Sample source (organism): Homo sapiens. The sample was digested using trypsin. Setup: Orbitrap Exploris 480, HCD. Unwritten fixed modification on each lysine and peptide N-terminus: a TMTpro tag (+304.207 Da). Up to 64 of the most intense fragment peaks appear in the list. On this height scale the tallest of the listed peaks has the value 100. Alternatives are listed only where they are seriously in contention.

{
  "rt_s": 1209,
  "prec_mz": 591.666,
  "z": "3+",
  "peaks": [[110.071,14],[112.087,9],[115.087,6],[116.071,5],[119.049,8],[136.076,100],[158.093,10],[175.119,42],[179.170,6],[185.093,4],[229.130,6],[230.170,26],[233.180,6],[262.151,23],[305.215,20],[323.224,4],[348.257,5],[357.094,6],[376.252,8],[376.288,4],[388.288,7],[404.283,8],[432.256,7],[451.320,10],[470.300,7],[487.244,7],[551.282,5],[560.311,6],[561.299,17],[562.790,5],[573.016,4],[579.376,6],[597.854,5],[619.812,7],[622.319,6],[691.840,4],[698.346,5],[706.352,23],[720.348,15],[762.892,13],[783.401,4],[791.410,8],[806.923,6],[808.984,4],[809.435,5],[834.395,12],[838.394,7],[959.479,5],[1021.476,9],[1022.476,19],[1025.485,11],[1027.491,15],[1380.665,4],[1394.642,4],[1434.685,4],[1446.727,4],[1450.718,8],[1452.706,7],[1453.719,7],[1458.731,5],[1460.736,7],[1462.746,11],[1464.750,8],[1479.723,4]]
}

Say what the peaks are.
y1 (175.119), y2 (262.151), y8 (834.395), b1 (376.252), b3^2 (470.300), y1-17 (158.093), a1 (348.257), immonium R-17 (112.087), whole tag (305.215)

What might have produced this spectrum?
AKMPSASTESR
Confidence in the match: 0.99

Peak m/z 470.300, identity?
Peak at m/z 470.300, assigned b3^2: the first 3 residues (AKM), charge 2+.

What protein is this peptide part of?
E3 ubiquitin-protein ligase UHRF2 (UHRF2, Q96PU4), residues 413 to 423.

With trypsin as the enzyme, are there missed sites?
Yes: after K2 (1 in all).